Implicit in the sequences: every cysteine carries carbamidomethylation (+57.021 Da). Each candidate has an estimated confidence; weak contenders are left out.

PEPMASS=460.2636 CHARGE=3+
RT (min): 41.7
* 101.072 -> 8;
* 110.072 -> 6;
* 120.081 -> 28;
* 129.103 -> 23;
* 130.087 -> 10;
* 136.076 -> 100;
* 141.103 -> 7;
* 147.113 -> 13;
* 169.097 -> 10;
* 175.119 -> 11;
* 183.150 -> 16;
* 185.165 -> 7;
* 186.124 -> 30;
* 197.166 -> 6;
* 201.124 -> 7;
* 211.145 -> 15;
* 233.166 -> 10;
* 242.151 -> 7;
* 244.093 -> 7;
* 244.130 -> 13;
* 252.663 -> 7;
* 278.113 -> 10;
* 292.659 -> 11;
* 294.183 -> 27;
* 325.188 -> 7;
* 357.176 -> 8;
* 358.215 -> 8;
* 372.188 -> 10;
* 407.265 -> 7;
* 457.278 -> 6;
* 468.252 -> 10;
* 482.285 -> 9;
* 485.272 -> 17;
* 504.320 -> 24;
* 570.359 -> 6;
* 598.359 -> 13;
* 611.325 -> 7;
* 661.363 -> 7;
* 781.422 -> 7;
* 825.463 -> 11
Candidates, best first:
* KDQLLYNPLFK: near certain
Modified residues: none
Mass error: +2.4 ppm
Share of listed intensity explained: 75%
Cleavages seen: 8 of 10
Neutral mass: 1377.769 Da
Matched peaks: {"101.072": "imm. Q", "120.081": "imm. F", "129.103": "y1-H2O", "130.087": "y1-NH3", "136.076": "imm. Y", "147.113": "y1", "183.150": "internal PL-CO", "211.145": "internal PL", "242.151": "internal QL", "244.093": "internal DQ", "244.130": "b2", "252.663": "y4++", "278.113": "internal YN", "294.183": "y2", "325.188": "internal NPL", "357.176": "internal DQL", "358.215": "internal PLF", "372.188": "b3", "407.265": "y3", "457.278": "a4", "468.252": "b4-NH3", "485.272": "b4", "504.320": "y4", "570.359": "a5", "598.359": "b5", "781.422": "y6"}

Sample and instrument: The sample analysed here came from Mus musculus. Sample conditions: strain: GAN-KP gastric cancer cells; material: extracellular vesicles from conditioned medium. The proteins were cleaved with trypsin. Data were collected on Q Exactive.